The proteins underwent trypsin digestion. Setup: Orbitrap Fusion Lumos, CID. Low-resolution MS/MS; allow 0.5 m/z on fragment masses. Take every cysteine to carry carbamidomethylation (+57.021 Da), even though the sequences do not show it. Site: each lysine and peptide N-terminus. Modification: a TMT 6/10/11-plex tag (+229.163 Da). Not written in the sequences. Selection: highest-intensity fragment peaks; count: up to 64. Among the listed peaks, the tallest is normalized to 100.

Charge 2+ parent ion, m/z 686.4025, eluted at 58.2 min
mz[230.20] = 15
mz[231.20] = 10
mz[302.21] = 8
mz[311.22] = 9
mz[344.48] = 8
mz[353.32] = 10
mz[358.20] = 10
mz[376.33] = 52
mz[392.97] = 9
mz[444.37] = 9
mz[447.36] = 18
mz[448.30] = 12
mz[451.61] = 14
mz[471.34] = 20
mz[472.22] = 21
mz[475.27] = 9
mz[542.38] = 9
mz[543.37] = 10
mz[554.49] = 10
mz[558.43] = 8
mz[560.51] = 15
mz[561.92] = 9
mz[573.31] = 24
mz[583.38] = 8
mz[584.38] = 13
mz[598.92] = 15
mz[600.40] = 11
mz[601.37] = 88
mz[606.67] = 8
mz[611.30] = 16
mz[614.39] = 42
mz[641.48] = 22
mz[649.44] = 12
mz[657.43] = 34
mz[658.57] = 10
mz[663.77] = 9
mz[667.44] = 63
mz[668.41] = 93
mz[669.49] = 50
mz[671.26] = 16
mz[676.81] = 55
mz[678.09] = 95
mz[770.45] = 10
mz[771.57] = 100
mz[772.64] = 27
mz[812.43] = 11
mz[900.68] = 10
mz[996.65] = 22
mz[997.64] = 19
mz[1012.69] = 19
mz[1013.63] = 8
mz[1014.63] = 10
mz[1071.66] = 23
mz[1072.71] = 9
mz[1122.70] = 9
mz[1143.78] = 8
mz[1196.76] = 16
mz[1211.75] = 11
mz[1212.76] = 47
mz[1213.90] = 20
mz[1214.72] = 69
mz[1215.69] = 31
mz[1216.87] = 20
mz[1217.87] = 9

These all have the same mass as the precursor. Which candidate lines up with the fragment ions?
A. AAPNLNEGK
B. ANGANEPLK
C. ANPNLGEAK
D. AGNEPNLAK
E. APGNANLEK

Choice D (AGNEPNLAK). Per candidate, the matched b and y ions number 6 for A, 8 for B, 4 for C, 12 for D and 3 for E.

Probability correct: 0.99
Interpreted peaks: y5 (771.57), b4 (601.37), y1 (376.33), y4-NH3 (657.43), y5+i (772.64), y8 (1071.66), b8 or y7-H2O (996.65), b3 (472.22), y2 (447.36), y3 (560.51), b4-NH3 (584.38), b6 (812.43), y3-NH3 (543.37), y4-NH3+i (658.57), y6 (900.68), y7 (1014.63), b2 (358.20), a3 (444.37), y3-H2O (542.38), y8+i (1072.71), b4-H2O (583.38)